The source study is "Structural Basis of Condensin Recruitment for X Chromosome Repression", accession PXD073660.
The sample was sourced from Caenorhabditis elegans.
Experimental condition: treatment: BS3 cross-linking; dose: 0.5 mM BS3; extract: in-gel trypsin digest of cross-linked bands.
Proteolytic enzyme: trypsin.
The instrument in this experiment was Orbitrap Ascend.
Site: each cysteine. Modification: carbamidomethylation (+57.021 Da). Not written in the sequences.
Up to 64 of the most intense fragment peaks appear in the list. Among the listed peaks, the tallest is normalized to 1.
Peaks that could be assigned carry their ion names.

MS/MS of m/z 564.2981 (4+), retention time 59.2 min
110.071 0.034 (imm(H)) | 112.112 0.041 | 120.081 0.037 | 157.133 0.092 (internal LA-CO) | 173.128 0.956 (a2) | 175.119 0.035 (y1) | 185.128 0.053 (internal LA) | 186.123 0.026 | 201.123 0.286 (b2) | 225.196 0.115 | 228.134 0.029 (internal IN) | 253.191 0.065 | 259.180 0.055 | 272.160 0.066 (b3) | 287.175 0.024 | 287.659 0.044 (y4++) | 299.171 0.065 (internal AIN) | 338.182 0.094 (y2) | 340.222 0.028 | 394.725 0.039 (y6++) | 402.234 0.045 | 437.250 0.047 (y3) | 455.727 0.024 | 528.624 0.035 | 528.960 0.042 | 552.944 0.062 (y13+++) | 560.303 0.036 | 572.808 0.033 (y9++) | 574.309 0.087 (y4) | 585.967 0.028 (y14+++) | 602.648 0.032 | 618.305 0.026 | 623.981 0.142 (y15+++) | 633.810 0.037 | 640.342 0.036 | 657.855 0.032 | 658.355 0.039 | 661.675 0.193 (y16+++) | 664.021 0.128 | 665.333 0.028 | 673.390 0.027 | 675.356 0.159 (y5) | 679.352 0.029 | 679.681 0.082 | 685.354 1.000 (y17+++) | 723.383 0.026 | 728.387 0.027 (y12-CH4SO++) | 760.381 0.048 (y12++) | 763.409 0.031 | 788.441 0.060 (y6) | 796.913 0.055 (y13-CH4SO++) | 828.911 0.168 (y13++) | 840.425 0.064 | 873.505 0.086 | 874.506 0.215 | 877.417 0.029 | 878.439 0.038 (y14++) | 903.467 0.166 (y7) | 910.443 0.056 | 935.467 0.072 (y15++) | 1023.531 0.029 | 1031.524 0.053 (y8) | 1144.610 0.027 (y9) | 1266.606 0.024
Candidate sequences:
1) SLAINVHDLM(+15.99)LQDITHVYR | 0.99
Modified residues: oxidation on M10
Chemical formula: C99H160N28O30S
Monoisotopic mass: 2253.1576 Da
Backbone bonds with an ion: 15 of 18
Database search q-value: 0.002
Taxon: Caenorhabditis elegans
Precursor neutral mass: 2253.163 Da